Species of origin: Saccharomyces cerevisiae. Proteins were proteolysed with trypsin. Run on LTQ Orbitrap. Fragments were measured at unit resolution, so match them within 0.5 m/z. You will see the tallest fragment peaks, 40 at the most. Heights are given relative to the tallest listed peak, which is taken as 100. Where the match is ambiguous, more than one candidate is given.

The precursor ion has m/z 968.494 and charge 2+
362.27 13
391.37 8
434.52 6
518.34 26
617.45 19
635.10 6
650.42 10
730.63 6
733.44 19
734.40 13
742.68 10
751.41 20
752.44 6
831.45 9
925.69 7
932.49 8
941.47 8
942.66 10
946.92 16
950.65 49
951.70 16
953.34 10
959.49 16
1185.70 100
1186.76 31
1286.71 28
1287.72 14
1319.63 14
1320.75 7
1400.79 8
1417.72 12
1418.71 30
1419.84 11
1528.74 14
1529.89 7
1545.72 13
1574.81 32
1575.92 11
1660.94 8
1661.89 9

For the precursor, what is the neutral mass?
The value is 1934.973 Da, the product of (m/z − 1.00728) and 2.

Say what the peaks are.
362.27: y3
391.37: b3
518.34: y5
617.45: y6
635.10: y12-H2O 2+
650.42: b5
730.63: y7
733.44: b6-H2O
751.41: b6
752.44: b6 iso1
941.47: y9-H2O
1185.70: y11
1186.76: y11 iso1
1286.71: y12
1287.72: y12 iso1
1319.63: b11
1320.75: b11 iso1
1417.72: y13
1418.71: b12
1419.84: b12 iso1
1528.74: y14-NH3
1529.89: y14-NH3 iso1
1545.72: y14
1574.81: b14
1575.92: b14 iso1
1660.94: y15

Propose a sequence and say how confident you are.
KFDQMTPEQTIVGVSQK
Estimated probability: 0.99

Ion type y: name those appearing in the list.
y3, y5, y6, y7, y11, y12, y13, y14 and y15.

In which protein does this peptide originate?
Vacuolar import and degradation protein 27 (VID27, P40157), residues 523 to 539.